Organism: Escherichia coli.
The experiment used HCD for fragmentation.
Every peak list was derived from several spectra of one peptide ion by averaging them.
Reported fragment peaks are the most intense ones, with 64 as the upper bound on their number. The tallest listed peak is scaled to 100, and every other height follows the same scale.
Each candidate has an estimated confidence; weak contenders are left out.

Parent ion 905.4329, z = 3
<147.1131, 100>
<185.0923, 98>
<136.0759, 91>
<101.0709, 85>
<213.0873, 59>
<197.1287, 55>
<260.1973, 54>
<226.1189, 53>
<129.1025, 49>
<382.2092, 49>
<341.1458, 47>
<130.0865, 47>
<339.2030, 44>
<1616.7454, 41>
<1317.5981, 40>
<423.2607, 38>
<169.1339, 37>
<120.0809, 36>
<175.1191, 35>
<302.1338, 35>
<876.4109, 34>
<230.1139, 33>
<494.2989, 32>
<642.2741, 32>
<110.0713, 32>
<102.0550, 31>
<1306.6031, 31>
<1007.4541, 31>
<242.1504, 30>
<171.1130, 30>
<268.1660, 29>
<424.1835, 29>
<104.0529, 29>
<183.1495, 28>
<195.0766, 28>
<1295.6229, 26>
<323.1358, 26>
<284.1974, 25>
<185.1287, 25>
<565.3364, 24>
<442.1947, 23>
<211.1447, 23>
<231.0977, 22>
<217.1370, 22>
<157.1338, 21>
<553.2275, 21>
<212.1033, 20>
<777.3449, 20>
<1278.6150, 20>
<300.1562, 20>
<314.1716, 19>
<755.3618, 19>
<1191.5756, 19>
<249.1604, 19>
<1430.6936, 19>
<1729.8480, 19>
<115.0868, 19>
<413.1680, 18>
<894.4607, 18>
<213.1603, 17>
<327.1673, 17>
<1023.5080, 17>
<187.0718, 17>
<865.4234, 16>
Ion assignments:
y1: 147.1131
y2: 260.1973
y3: 423.2607
y4: 494.2989
y5: 565.3364
y8: 894.4607
y9: 1023.5080
y13: 1295.6229
y16: 1616.7454
y17: 1729.8480
y17 2+: 865.4234
b2: 213.0873
b3: 341.1458
b4: 442.1947
b6: 642.2741
b7: 755.3618
b12: 1306.6031
y1-H2O: 129.1025
y1-NH3: 130.0865
b2-H2O: 195.0766
b3-H2O: 323.1358
b4-H2O: 424.1835
b5-H2O: 553.2275
a2: 185.0923
a12: 1278.6150
int(AI-CO): 157.1338
int(IG): 171.1130
int(AI): 185.1287
int(QT-H2O): 212.1033
int(IV): 213.1603
int(PQ): 226.1189
int(QT): 230.1139
int(TE): 231.0977
int(AIV): 284.1974
int(TEA): 302.1338
int(EAI): 314.1716
int(PQT): 327.1673
imm Q: 101.0709
imm E: 102.0550
imm M: 104.0529
imm Y: 136.0759
Proposed peptides:
  DPQTEAIVMIGEIGGSAEEEAAAYIK plus a sodium ion in place of a proton (+21.982 Da), site not determined | 0.99
Taxon: Escherichia coli